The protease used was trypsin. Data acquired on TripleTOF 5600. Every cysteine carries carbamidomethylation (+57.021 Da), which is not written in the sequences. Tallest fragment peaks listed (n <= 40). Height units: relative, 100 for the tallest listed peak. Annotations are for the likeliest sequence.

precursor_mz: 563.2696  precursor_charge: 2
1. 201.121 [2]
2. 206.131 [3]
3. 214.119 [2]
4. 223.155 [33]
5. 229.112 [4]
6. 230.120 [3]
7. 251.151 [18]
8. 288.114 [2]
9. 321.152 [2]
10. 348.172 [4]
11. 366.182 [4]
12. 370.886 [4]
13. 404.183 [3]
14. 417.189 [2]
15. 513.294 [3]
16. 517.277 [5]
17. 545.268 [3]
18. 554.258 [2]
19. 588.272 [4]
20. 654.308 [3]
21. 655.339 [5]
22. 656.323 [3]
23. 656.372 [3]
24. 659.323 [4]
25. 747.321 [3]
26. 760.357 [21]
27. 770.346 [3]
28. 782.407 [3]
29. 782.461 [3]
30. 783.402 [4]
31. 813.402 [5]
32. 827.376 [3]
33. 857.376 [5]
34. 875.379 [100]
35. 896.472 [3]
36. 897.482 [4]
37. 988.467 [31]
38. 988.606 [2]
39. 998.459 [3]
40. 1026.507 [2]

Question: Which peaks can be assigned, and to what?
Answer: 223.155 = a2; 251.151 = b2; 321.152 = y2-NH3; 348.172 = b3-H2O; 366.182 = b3; 554.258 = precursor-H2O++; 588.272 = y4; 659.323 = y5; 760.357 = y6; 770.346 = b7-H2O; 857.376 = y7-H2O; 875.379 = y7; 988.467 = y8

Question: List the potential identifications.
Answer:
- HIDTAYSYR (0.99)

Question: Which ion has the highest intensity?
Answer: The signal at m/z 875.379 is annotated y7: the last 7 residues (DTAYSYR), charge 1+.